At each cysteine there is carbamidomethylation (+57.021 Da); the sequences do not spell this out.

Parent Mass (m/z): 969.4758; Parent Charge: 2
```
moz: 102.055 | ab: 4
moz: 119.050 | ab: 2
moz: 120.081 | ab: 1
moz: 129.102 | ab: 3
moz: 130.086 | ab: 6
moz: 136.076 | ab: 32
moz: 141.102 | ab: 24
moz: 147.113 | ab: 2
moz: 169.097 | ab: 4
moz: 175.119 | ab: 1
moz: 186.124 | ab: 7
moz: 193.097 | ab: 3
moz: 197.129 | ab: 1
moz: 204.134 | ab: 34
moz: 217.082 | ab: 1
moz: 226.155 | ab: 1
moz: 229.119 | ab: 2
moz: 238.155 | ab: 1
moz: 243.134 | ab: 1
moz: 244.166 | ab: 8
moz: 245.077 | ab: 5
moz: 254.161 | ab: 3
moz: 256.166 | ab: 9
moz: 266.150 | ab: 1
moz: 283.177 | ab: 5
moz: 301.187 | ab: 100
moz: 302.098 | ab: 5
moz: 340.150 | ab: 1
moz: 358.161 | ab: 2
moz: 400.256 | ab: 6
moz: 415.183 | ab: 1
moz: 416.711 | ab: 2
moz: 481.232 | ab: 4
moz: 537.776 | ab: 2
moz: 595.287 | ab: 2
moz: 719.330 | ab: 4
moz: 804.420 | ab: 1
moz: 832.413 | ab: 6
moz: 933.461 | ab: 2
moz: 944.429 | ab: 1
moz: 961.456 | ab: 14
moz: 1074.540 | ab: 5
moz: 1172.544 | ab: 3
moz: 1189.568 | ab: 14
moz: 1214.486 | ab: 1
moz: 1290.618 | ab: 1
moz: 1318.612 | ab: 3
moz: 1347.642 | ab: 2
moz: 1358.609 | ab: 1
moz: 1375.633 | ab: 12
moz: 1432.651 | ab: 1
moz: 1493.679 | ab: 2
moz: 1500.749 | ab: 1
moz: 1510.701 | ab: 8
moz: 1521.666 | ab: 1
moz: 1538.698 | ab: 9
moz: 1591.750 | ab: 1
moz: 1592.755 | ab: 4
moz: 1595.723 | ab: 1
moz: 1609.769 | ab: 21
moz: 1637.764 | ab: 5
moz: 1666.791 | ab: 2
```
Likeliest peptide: no reliable match

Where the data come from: The sample was taken from Equus caballus. Synovial fluid from horses with varying osteoarthritis severity was analysed by label-free proteomics, both native and after ProteoMiner depletion. The study aims to find protein markers that stratify osteoarthritis severity. Conditions of this sample: material: synovial fluid; extract: native (no depletion). The digesting enzyme was trypsin. Measured on Q Exactive.